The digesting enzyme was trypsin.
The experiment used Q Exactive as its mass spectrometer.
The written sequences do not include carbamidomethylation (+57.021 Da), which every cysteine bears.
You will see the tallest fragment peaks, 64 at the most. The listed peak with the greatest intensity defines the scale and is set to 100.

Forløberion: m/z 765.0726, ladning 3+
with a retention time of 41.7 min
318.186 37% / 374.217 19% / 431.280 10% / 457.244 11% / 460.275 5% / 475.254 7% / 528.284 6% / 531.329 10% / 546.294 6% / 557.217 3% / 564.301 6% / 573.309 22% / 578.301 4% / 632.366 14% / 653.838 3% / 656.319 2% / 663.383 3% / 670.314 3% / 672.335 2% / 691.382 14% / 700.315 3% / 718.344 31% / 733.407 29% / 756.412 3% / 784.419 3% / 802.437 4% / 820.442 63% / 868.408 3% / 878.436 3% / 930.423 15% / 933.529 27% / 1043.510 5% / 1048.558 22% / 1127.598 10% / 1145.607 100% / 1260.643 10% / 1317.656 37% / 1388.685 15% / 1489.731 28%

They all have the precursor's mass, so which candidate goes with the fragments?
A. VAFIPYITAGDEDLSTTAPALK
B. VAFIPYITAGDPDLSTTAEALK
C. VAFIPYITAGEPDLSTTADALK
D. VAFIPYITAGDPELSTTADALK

Answer: B

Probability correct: 0.99
Assigned peaks:
318.186  b3+
460.275  y4+
475.254  int PYIT
546.294  int PYITA
564.301  y11-H2O++
573.309  y11++
632.366  y6+
663.383  a6+
691.382  b6+
733.407  y7+
802.437  y8-H2O+
820.442  y8+
933.529  y9+
1048.558  y10+
1127.598  y11-H2O+
1145.607  y11+
1260.643  y12+
1317.656  y13+
1388.685  y14+
1489.731  y15+